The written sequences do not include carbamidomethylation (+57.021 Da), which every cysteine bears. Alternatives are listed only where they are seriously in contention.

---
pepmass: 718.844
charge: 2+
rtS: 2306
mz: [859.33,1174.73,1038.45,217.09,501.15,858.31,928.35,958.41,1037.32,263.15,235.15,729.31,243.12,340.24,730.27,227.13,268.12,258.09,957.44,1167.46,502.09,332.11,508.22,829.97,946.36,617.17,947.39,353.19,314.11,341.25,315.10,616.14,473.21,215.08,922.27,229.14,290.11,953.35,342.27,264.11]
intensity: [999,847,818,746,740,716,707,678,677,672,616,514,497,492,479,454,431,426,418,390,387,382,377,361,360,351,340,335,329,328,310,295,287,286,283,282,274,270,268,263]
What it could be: {"EQIIEMSAMAADK": "60%"}
Neutral mass: 1435.673 Da
Peak annotations:
y9 953.35
b2 258.09
b3-H2O 353.19

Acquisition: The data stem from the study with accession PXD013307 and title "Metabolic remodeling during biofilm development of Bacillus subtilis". The material is from Bacillus subtilis subsp. subtilis NCIB 3610 = ATCC 6051 = DSM 10. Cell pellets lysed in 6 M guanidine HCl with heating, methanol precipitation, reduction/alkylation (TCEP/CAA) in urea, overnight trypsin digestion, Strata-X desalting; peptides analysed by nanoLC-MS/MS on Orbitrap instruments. Sample conditions: strain: NCIB 3610; material: pellicle biofilm cells; time: 28 h. Proteins were proteolysed with trypsin. The fragmentation method was HCD. The fragment scans are low resolution (about ±0.5 m/z).